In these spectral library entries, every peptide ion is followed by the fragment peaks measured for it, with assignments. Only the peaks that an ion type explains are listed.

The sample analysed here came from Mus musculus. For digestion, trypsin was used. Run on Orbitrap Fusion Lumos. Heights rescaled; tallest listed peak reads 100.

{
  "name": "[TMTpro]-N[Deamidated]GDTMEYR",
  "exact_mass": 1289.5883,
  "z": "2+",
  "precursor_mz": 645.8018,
  "peak_list": {"112.09": [7, "imm. R-NH3"], "136.08": [29, "imm. Y"], "157.11": [4, "y1-H2O"], "158.09": [31, "y1-NH3"], "175.12": [77, "y1"], "205.10": [8, "TM-CO internal"], "233.09": [11, "TM internal"], "261.09": [8, "ME internal"], "274.10": [12, "GDT internal"], "305.21": [13, "intact tag"], "321.16": [30, "y2-NH3"], "338.18": [98, "y2"], "362.14": [9, "TME internal"], "420.24": [28, "b1"], "450.20": [5, "y3-NH3"], "467.22": [5, "y3"], "592.29": [24, "b3"], "598.26": [7, "y4"], "675.33": [8, "b4-H2O"], "681.30": [5, "y5-H2O"], "682.29": [4, "y5-NH3"], "693.34": [24, "b4"], "699.31": [100, "y5"], "797.31": [4, "y6-NH3"], "814.34": [5, "y6"], "824.38": [9, "b5"], "853.35": [7, "y7-H2O"], "854.33": [5, "y7-NH3"], "871.36": [98, "y7"], "953.42": [6, "b6"]}
}
Confidence in the match: 0.99

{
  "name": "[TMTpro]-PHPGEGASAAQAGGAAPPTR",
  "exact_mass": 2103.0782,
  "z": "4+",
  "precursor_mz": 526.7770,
  "peak_list": {"110.07": [11, "imm. H"], "141.10": [3, "AP-CO internal"], "155.08": [4, "PG internal"], "169.10": [3, "AP internal"], "175.12": [14, "y1"], "186.09": [8, "AGG internal"], "200.10": [4, "AQ internal"], "207.12": [15, "HP-CO internal"], "235.12": [77, "HP internal"], "235.64": [25, "y4²⁺"], "257.12": [3, "QAG internal"], "284.12": [3, "PGE internal"], "356.19": [7, "y3-NH3"], "373.22": [31, "y3"], "452.26": [5, "y4-H2O"], "453.24": [22, "y4-NH3"], "470.27": [100, "y4"], "541.31": [27, "y5"], "612.35": [10, "y6"], "669.37": [19, "y7"], "726.39": [34, "y8"], "797.42": [20, "y9"], "1108.57": [22, "b9"], "1151.61": [4, "a10"], "1179.61": [20, "b10"], "1307.66": [18, "b11"], "1492.74": [17, "b14"], "1535.79": [3, "a15"], "1563.78": [4, "b15"]}
}
Confidence in the match: 0.99

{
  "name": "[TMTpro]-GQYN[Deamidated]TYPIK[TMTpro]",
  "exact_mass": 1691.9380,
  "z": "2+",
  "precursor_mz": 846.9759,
  "peak_list": {"136.08": [18, "imm. Y"], "189.09": [5, "N[Deamidated]T-CO internal"], "217.08": [6, "N[Deamidated]T internal"], "305.21": [30, "intact tag"], "334.24": [5, "a1"], "362.24": [21, "b1"], "380.14": [6, "YN[Deamidated]T internal"], "451.32": [77, "y1"], "462.30": [15, "a2"], "490.29": [30, "b2"], "564.40": [11, "y2"], "625.36": [10, "a3"], "653.36": [17, "b3"], "661.46": [100, "y3"], "768.38": [80, "b4"], "824.52": [14, "y4"], "841.44": [11, "a5"], "851.42": [19, "b5-H2O"], "869.43": [40, "b5"], "925.57": [10, "y5"], "1004.50": [23, "a6"], "1014.48": [15, "b6-H2O"], "1032.49": [30, "b6"], "1040.59": [7, "y6"], "1214.64": [6, "a8"], "1242.63": [5, "b8"]}
}
Confidence in the match: 0.99

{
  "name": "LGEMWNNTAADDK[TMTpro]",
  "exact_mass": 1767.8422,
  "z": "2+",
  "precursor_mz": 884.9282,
  "peak_list": {"143.12": [6, "a2"], "159.09": [77, "imm. W"], "171.11": [44, "b2"], "187.07": [23, "GE internal"], "188.10": [6, "NT-CO internal"], "216.10": [13, "NT internal"], "229.09": [11, "NN internal"], "261.09": [16, "EM internal"], "290.13": [24, "MW-CO internal"], "300.15": [94, "b3"], "301.13": [22, "WN internal"], "305.21": [44, "intact tag"], "318.11": [31, "GEM internal"], "318.13": [16, "MW internal"], "431.20": [11, "b4"], "451.32": [100, "y1"], "504.19": [10, "GEMW internal"], "566.35": [69, "y2"], "681.37": [62, "y3"], "714.29": [7, "b6-NH3"], "752.41": [86, "y4"], "823.45": [65, "y5"], "828.34": [6, "b7-NH3"], "924.49": [34, "y6"], "1038.54": [20, "y7"], "1135.55": [7, "y8-NH3"], "1152.58": [14, "y8"]}
}
Confidence in the match: 0.99

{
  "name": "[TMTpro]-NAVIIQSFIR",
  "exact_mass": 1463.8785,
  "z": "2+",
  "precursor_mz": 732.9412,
  "peak_list": {"120.08": [80, "imm. F"], "158.09": [11, "y1-NH3"], "175.12": [63, "y1"], "271.17": [21, "y2-NH3"], "305.21": [100, "intact tag"], "419.26": [18, "b1"], "490.29": [21, "b2"], "589.36": [35, "b3"], "702.45": [27, "b4"], "815.53": [15, "b5"], "876.53": [13, "y7"], "975.60": [10, "y8"], "1046.64": [10, "y9"], "1160.67": [13, "b8-NH3"], "1464.88": [75, "p"]}
}
Confidence in the match: 0.90